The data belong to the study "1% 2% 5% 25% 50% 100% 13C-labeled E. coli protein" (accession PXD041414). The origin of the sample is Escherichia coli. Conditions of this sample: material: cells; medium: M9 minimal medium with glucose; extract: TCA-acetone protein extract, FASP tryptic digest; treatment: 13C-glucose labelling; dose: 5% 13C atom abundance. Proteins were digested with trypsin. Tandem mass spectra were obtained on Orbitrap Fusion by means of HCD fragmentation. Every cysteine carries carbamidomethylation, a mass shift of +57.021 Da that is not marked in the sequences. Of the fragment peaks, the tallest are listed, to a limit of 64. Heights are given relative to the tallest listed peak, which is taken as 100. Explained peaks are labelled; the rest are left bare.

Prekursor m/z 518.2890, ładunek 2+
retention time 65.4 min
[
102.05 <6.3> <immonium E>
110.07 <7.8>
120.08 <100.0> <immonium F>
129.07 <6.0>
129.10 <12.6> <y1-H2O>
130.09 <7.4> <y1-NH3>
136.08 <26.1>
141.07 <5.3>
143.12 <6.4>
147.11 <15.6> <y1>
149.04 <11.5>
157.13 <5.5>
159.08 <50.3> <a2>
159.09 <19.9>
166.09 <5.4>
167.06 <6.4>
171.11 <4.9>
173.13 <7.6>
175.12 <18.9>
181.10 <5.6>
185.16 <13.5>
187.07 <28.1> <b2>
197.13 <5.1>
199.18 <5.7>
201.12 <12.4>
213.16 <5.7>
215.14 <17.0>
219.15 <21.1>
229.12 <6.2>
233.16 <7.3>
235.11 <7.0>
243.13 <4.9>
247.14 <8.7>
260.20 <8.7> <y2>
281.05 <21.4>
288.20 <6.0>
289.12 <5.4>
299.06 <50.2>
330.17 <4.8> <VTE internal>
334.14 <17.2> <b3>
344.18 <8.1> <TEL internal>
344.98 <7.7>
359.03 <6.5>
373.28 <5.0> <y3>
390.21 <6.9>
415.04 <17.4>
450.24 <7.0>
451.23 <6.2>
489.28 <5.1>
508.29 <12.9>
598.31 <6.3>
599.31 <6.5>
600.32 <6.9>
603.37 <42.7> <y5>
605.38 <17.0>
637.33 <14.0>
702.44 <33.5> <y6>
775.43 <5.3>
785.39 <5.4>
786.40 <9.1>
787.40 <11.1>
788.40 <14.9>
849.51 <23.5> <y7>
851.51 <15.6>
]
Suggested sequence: DAFVTELLK
ID confidence: near certain, 99%
Mods: none; Molecular formula: C48H78N10O15; Calculated monoisotopic mass: 1034.5648 Da; Protein's organism: Escherichia coli; Order not fixed by the main ion series: D1-A2, T5-E6